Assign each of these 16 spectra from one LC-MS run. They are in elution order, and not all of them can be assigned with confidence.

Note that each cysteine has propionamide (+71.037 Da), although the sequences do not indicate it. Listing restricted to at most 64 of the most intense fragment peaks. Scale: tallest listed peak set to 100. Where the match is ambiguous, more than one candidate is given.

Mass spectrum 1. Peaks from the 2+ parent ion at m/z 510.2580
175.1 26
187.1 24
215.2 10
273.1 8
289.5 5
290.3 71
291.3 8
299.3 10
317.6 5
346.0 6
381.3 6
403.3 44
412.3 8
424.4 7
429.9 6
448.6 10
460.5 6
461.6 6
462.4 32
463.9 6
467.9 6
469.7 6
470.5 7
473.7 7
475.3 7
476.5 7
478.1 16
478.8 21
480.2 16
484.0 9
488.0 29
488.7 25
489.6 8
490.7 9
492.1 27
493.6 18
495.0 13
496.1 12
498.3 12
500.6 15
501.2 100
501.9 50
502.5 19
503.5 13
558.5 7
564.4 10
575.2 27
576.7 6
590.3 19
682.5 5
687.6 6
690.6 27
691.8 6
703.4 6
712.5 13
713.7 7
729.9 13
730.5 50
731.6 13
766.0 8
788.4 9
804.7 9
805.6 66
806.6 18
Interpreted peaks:
- 501.2: precursor-18^2
- 290.3: y2
- 730.5: b7
- 462.4: y4
- 175.1: y1
- 590.3: y5
- 731.6: b7 M+1
- 712.5: b7-18
- 299.3: b3-18
- 804.7: y7
- 412.3: b4-18
- 558.5: b5
- 703.4: y6
Peptide call: TNTLKGDDR 75%

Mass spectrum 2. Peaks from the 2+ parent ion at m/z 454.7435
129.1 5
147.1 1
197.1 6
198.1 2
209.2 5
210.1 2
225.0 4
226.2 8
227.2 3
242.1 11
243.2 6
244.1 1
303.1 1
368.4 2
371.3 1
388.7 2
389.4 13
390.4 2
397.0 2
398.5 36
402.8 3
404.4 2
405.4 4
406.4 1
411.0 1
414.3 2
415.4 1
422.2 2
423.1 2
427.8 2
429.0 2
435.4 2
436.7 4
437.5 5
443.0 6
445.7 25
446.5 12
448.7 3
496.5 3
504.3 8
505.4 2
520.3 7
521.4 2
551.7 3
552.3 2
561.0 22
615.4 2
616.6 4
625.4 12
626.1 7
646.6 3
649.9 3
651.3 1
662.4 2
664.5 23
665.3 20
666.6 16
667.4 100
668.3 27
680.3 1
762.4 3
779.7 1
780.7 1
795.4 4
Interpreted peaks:
- 667.4: y5
- 398.5: y6^2
- 668.3: y5 M+1
- 445.7: precursor-18^2
- 389.4: y3 or y6-18^2
- 242.1: b2
- 504.3: y4
- 520.3: b4
- 129.1: y1-18
- 795.4: y6
- 405.4: b3
- 762.4: b6
- 521.4: b4 M+1
- 505.4: y4 M+1
- 406.4: b3 M+1
Peptide call: IKYDNQK 75%

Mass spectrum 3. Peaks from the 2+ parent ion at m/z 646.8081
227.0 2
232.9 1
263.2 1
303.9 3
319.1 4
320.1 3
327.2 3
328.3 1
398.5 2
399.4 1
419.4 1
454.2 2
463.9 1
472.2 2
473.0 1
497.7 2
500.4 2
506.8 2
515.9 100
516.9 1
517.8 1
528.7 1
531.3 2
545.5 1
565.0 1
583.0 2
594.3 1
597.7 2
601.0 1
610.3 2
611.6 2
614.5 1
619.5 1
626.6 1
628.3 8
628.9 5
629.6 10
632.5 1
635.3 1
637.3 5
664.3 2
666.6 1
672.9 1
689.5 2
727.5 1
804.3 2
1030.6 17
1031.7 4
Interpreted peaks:
- 515.9: y8^2
- 1030.6: y8
- 1031.7: y8 M+1
- 472.2: b4-17
- 689.5: y5
Peptide call: YVPEDQKEER 65%

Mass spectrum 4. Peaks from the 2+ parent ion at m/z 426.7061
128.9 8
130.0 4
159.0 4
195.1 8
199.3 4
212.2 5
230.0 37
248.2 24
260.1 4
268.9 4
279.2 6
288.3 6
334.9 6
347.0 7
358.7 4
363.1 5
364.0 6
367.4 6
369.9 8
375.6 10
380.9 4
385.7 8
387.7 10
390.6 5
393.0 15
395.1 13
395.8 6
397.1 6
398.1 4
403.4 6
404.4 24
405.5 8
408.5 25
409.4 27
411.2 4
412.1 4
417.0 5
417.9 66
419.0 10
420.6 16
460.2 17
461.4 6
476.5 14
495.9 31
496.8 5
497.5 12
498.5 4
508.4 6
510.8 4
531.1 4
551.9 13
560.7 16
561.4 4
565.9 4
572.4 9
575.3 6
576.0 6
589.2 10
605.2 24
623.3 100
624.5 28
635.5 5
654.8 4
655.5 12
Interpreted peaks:
- 623.3: y5
- 417.9: precursor-18^2
- 230.0: b2
- 624.5: y5 M+1
- 605.2: b5
- 248.2: y2
- 460.2: y4
- 393.0: b3
- 461.4: y4 M+1
- 363.1: y3
Peptide call: TQYPDTK 50%

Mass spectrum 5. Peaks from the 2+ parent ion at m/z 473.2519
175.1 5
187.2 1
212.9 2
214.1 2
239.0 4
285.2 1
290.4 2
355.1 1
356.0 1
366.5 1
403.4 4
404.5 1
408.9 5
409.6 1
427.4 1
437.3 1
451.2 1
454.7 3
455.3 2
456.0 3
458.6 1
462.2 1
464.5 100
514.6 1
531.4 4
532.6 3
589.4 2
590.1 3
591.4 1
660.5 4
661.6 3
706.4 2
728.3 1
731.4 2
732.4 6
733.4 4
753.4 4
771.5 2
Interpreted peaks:
- 464.5: precursor-18^2
- 408.9: y7^2
- 175.1: y1
- 403.4: y3
- 531.4: y4
- 660.5: y5
- 753.4: b7-18
- 404.5: y3 M+1
Peptide call: EGVEKIDR 95%
Formula: C39H68N12O15
Monoisotopic mass: 944.4927 Da
Intensity explained: 68%
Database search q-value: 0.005

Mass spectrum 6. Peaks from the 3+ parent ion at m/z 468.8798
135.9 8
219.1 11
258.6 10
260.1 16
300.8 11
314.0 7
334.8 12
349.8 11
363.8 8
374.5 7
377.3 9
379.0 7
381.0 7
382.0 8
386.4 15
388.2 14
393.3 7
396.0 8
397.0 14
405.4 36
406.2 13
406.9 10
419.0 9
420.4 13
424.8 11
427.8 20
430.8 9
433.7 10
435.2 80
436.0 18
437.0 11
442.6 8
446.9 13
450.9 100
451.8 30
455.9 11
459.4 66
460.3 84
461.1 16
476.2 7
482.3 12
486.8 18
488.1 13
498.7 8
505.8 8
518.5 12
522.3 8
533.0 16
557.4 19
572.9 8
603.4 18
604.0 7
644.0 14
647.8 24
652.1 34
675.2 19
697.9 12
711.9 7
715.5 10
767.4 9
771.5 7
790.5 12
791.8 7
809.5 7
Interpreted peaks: nothing assigned
Peptide call: none found

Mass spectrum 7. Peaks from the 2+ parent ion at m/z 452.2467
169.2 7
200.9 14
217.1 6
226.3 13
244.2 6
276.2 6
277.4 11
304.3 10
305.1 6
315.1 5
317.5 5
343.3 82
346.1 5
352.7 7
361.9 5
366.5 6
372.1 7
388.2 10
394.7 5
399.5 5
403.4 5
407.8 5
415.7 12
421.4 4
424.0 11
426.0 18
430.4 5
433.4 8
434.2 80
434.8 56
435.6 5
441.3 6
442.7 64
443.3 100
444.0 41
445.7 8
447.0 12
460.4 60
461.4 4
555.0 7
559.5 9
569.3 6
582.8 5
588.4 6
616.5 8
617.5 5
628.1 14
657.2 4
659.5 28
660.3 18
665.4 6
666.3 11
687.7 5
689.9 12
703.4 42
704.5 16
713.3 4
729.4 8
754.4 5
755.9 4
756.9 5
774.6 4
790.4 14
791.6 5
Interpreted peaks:
- 443.3: precursor-18^2
- 460.4: y4
- 703.4: y7
- 704.5: y7 M+1
- 790.4: y8
- 200.9: b2
- 304.3: y2
- 559.5: y5
- 729.4: b8
- 616.5: y6
- 403.4: y3
- 461.4: y4 M+1
Peptide call: ISSGVGVER 98%
Formula: C37H66N12O14
Monoisotopic mass: 902.4821 Da
Intensity explained: 30%
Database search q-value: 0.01

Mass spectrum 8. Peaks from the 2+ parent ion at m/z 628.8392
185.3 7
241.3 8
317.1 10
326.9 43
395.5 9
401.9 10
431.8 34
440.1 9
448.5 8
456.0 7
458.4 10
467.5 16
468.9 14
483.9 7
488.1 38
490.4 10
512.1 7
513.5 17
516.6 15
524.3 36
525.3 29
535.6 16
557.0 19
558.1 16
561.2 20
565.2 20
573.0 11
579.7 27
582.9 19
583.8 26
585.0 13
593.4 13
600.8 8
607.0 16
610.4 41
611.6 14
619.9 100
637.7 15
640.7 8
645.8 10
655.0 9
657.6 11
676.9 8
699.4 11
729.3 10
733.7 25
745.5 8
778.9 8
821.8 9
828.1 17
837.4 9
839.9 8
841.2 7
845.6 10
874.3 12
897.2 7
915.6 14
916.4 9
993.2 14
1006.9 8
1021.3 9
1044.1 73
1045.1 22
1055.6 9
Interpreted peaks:
- 619.9: precursor-18^2
- 1044.1: y9
- 488.1: y4
- 1045.1: y9 M+1
- 699.4: y6
- 458.4: y8^2
- 897.2: y8-18
Peptide call: VIETDPNEVLK 40%

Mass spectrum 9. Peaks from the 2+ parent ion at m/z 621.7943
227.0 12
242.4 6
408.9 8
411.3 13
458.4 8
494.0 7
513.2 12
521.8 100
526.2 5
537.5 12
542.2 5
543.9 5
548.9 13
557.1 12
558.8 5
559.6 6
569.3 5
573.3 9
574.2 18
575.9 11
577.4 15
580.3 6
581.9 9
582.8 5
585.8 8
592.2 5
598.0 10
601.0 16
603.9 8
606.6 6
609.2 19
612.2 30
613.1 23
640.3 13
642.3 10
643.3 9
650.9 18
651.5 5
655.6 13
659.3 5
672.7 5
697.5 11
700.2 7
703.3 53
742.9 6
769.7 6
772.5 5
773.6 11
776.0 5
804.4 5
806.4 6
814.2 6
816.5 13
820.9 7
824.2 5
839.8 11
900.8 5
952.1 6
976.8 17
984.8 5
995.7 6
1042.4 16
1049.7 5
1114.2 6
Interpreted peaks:
- 521.8: y8^2
- 703.3: y5
- 574.2: y4
- 1042.4: y8
- 816.5: y6
- 411.3: y3
- 814.2: b7-18
- 804.4: a7
Peptide call: EAPEIEYYTK 95%
Formula: C57H83N11O20
Monoisotopic mass: 1241.5816 Da
Intensity explained: 31%
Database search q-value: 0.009

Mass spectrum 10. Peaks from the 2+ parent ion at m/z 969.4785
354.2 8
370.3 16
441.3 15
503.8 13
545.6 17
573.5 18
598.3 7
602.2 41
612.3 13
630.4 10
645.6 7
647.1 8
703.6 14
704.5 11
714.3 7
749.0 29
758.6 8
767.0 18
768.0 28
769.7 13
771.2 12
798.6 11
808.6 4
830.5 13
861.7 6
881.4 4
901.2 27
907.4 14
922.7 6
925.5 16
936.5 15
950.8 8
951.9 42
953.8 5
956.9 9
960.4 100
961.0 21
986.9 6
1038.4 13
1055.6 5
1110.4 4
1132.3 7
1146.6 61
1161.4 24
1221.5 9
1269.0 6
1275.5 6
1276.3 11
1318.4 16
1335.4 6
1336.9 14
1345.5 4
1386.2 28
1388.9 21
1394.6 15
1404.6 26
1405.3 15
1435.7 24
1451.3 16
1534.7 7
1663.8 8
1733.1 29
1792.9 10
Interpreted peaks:
- 960.4: precursor-18^2
- 602.2: y5
- 768.0: b13^2
- 1404.6: y12
- 1161.4: y10
- 1435.7: b12
- 767.0: y13^2
- 1318.4: b11-18
- 771.2: y7-17
- 1221.5: b10
- 1663.8: b14
- 1534.7: b13
- 1132.3: b9-18
- 1275.5: y11
Peptide call: EYLKENPEFADVVEQK 95%
Formula: C87H132N20O30
Monoisotopic mass: 1936.9418 Da
Intensity explained: 33%
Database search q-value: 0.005

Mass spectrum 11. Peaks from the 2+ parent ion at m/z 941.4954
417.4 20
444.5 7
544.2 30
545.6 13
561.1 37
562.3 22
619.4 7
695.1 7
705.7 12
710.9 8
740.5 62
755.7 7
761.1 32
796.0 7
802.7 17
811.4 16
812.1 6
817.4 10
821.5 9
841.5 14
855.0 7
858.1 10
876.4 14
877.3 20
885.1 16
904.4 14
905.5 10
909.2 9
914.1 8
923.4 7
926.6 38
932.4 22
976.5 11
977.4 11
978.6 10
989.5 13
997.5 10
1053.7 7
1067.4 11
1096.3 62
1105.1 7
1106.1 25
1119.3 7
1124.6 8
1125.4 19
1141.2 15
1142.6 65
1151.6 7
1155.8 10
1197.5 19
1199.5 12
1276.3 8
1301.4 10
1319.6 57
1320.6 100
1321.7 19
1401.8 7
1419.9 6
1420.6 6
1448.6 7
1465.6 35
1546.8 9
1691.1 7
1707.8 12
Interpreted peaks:
- 1142.6: b10
- 740.5: y6
- 1465.6: b13
- 761.1: y13^2
- 544.2: a5
- 932.4: precursor-18^2
- 417.4: y3
- 1125.4: b10-17
- 802.7: y14-18^2
- 811.4: y14^2
- 1707.8: b15
- 1067.4: y9
- 997.5: b9-17
- 1124.6: b10-18
- 1448.6: b13-17
Peptide call: METPINEQAQPIIEIR 65%

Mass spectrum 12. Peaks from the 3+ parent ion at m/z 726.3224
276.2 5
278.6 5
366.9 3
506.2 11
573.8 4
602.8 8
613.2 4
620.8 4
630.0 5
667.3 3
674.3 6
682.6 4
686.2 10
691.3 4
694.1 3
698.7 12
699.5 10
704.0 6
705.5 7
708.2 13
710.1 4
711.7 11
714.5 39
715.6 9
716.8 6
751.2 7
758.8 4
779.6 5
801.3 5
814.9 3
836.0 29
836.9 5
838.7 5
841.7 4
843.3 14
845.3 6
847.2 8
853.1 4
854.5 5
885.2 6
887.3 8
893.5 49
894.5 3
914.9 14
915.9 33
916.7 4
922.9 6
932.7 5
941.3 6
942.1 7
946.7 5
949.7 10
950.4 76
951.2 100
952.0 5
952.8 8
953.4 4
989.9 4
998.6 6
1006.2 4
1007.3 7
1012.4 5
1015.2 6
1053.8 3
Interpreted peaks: nothing assigned
Peptide call: no peptide assigned

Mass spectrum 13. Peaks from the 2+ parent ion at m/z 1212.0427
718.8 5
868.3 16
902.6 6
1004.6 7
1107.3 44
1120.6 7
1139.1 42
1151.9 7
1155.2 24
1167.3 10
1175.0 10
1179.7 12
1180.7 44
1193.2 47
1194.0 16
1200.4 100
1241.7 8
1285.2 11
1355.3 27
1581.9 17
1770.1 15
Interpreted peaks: nothing assigned
Peptide call: no reliable match

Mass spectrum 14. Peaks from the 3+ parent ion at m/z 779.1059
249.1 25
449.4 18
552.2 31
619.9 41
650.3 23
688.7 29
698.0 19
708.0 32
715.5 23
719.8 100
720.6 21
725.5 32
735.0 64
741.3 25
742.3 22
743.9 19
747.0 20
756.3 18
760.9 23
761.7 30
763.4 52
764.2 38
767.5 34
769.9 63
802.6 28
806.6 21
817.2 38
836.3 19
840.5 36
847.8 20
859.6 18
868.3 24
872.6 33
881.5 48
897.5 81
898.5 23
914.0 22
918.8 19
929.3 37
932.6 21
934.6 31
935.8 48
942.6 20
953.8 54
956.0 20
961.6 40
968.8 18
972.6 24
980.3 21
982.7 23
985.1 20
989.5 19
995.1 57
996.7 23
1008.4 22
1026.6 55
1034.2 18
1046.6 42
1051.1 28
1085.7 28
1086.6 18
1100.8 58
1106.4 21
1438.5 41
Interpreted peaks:
- 719.8: b13^2
- 897.5: y8
- 1046.6: b19^2
- 619.9: b11^2
- 982.7: b18^2
- 898.5: y8 M+1
- 996.7: y18-18^2
- 968.8: y9
- 449.4: y8^2
Peptide call: VIITKDVVEQLEAPVVETQPK 75%

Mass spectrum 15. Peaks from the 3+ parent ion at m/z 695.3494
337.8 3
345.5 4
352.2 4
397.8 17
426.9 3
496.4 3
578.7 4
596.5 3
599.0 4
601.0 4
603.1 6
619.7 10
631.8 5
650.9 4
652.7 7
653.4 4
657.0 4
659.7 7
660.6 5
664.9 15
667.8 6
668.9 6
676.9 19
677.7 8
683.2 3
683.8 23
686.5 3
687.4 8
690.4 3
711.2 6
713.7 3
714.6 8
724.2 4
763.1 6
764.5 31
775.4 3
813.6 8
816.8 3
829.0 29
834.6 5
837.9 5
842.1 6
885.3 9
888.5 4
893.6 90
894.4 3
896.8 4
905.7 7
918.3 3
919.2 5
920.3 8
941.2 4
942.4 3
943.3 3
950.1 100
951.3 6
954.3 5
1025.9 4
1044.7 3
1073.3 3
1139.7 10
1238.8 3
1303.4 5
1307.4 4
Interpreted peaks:
- 950.1: y16^2
- 893.6: y15^2
- 764.5: y13^2
- 829.0: y14^2
- 619.7: b10^2
- 885.3: y15-17^2
Peptide call: GQLEETDWYDAFVAIAKK 90%
Formula: C96H142N22O30
Monoisotopic mass: 2083.0262 Da
Intensity explained: 45%
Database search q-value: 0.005

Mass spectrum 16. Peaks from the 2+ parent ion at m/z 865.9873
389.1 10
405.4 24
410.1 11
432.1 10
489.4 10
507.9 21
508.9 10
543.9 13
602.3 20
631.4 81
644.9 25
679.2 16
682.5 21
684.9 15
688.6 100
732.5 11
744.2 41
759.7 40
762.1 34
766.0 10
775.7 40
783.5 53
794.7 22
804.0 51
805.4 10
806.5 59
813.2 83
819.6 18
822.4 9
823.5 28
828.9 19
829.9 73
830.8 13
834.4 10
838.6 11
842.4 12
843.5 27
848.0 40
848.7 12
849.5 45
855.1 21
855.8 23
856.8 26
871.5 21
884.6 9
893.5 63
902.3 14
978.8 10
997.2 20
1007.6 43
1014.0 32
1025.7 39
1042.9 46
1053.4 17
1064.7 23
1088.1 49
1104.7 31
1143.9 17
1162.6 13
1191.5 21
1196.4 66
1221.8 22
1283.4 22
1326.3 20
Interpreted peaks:
- 688.6: y6
- 631.4: y5
- 759.7: y7
- 405.4: y3
- 1221.8: y11
Peptide call: LLGLITFLTAGPEETR 40%

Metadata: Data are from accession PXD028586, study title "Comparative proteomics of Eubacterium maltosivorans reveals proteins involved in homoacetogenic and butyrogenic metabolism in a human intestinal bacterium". Sample origin: Eubacterium maltosivorans. Eubacterium maltosivorans, a human intestinal acetogen, was grown on lactate plus acetate, on H2/CO2, or on glucose to find proteins involved in lactate use and in the Wood-Ljungdahl pathway. Cell proteomes from each growth condition (three biological replicates each) were compared. Conditions of this sample: material: cells; time: late exponential phase. Proteolysis: trypsin. Setup: LTQ Orbitrap, CID. Fragment tolerance: 0.5 m/z.